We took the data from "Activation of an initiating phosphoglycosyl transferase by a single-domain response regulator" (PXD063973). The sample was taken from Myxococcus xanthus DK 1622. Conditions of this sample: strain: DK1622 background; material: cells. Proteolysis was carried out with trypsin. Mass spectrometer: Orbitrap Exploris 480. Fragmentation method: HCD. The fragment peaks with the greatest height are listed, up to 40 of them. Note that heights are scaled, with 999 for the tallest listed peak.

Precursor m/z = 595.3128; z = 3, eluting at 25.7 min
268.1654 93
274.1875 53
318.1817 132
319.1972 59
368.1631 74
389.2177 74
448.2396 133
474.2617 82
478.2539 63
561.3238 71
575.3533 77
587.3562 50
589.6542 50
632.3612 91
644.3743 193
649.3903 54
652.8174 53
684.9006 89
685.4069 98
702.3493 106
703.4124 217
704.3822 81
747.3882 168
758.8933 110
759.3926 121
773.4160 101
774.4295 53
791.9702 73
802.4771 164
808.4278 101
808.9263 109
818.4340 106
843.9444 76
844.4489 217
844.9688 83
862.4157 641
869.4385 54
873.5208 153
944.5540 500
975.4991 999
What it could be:
1) LAEGVQAEAAAEGLAEVR | fairly high
Matched intensity: 13%; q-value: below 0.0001; From protein: Inner membrane protein YqiK (MXAN_3571, Q1D6G2); Taxon: Myxococcus xanthus
Matched peaks: 274.1875 (y2); 474.2617 (y4); 587.3562 (y5); 644.3743 (y6); 773.4160 (y7); 844.4489 (y8); 869.4385 (b9)
Apparently also in the isolation window: FVAAVQTLVSR [z=2] - 318.1817 (b3); 389.2177 (b4); 575.3533 (y5); 703.4124 (y6); 802.4771 (y7); 873.5208 (y8); 944.5540 (y9)